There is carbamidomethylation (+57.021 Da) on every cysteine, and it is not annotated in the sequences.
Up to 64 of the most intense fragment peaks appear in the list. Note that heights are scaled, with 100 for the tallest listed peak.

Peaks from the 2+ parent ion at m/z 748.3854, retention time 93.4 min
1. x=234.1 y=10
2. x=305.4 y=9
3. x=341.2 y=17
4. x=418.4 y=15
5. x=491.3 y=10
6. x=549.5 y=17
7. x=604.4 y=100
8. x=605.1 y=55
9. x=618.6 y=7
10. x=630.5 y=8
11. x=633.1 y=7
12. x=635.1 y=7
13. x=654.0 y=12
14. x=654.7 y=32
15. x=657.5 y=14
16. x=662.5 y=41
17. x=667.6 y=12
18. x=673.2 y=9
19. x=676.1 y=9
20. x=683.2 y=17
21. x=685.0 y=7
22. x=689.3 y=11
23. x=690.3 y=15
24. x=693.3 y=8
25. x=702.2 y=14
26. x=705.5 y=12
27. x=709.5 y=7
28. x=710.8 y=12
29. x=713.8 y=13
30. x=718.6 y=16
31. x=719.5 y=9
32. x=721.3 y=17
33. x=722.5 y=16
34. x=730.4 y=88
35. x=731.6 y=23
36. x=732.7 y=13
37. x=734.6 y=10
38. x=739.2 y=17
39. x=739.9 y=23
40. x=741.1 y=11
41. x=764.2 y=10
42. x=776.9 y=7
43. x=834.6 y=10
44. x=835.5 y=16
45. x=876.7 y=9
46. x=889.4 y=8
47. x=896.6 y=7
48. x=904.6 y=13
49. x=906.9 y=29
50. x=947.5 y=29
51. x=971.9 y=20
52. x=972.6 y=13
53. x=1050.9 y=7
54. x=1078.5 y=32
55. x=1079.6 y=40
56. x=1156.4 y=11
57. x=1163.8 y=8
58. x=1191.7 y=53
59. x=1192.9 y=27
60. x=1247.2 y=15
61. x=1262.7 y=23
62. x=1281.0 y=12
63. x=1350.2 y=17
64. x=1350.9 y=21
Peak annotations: y2 (234.1) | y3 (305.4) | y4 (418.4) | y5 (549.5) | y10 2+ (604.4) | y6 (662.5) | a5 (693.3) | b5 (721.3) | b6 (834.6) | y8 (904.6) | b7 (947.5) | b8 (1078.5) | a9 (1163.8) | b9 (1191.7) | b9 iso1 (1192.9) | b10 (1262.7)
Sequences that fit:
  (+42.01)-MDFREILMIASK (99%)
Mods: acetylation on the N-terminus; Elemental formula: C66H110N16O19S2; Monoisotopic mass: 1494.7575 Da; Explained intensity: 35%; Cleavages seen: 8 of 11; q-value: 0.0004; Protein's organism: Homo sapiens; Observed mass: 1494.756 Da; Order taken from the database: M1-D2, F3-R4, S11-K12

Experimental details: Sampled organism(s): Homo sapiens. Proteins co-purifying with affinity-purified constructs from nucleosome/chromatin fractions of HEK293T cells were identified by mass spectrometry. Sample details: strain: HEK293T; material: nucleosome/chromatin fraction; extract: affinity purification. The protease here was trypsin. Fragment tolerance: 0.5 m/z.